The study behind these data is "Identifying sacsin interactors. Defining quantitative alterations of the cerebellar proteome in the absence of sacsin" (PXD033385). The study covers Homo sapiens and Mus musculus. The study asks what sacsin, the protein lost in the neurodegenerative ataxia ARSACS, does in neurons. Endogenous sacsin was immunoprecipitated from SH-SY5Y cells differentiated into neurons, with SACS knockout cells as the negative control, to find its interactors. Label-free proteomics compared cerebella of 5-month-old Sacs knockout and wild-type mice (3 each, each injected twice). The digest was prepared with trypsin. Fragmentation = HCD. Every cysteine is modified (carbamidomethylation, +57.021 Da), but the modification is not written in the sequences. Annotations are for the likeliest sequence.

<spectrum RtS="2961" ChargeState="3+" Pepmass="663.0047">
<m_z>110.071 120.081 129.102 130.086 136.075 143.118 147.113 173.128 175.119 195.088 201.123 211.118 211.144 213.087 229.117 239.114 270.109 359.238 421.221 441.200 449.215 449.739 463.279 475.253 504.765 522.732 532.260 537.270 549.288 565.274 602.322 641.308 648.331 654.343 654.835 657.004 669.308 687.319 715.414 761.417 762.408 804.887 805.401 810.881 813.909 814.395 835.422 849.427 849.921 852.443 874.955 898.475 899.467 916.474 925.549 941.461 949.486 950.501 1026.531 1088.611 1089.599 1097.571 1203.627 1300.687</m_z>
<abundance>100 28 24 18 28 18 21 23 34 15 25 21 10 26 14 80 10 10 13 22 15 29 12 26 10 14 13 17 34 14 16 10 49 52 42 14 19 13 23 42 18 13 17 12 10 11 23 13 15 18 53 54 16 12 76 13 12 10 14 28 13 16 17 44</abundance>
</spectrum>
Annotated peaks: y1 +R = 175.119, y3 +AL = 359.238, y5 +QD = 602.322, y6 +L = 715.414, y8 +PL = 925.549, y8++ = 463.279, y9 +Y = 1088.611, y10 +D = 1203.627, y11 +P = 1300.687, y15++ = 874.955, b2 +HT = 239.114, b6 = 687.319, y16-H2O++ = 916.474, b5-H2O = 532.260, b6-H2O = 669.308, b8-H2O++ = 441.200, b9-H2O++ = 522.732, a2 = 211.118, precursor-H2O+++ = 657.004, int(PL) = 211.144, int(PD) = 213.087, int(PVDH) = 449.215, imm H = 110.071, imm Y = 136.075
Top hit: HTPVDHPDYPLLQDALR (0.99)
PTMs: none; Bond coverage: 9 of 16; Observed mass: 1985.992 Da; Order not fixed by the main ion series: H1-T2, P3-H6, P10-L11, Q13-D14, A15-L16